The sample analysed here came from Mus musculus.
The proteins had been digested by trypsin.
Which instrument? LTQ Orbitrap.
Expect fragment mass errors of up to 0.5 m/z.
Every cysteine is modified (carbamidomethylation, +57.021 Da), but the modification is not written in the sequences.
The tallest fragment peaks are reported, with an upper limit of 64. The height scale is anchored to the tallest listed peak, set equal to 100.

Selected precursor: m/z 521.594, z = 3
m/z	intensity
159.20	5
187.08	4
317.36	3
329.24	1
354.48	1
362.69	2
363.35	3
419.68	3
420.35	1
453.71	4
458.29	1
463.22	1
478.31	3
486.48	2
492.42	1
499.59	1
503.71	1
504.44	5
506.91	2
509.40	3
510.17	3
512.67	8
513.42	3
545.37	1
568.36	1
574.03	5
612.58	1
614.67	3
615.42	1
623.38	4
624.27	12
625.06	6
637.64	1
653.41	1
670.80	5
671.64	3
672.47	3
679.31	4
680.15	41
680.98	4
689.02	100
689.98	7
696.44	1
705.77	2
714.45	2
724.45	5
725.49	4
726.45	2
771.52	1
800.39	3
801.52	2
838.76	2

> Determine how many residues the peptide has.
14 residues.

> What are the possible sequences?
* SVETGHLDGVFMHK[Label:13C(6)] - confident, 99%

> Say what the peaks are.
a_2 at 159.20, b_2 at 187.08, y_10(2+) at 574.03, y_11(2+) at 624.27, y_12-H2O(2+) at 680.15, y_12(2+) at 689.02